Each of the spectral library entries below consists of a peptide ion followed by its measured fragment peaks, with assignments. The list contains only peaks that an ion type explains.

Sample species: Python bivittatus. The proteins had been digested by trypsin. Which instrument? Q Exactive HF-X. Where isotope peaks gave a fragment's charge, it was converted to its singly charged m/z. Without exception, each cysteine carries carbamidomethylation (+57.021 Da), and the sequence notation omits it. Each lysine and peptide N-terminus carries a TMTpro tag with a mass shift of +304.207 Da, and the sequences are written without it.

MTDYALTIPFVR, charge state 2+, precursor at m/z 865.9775
<peaks>
1079.62	1.00 y9;
175.12	0.43 y1;
518.31	0.40 y4;
652.33	0.35 b3;
1082.55	0.31 b7-18;
886.43	0.30 b5;
501.28	0.27 y4-17;
305.21	0.26 whole tag;
436.26	0.26 b1;
815.39	0.20 b4;
999.51	0.18 b6;
1194.65	0.17 y10;
120.08	0.15 immonium F;
1100.56	0.14 b7;
136.08	0.11 immonium Y;
408.26	0.10 a1;
631.39	0.09 y5;
732.44	0.08 y6;
344.20	0.06 int PFV;
1213.64	0.05 b8;
257.16	0.05 y2-17;
158.09	0.05 y1-17;
916.56	0.05 y8;
537.30	0.04 b2
</peaks>
ID confidence: 99%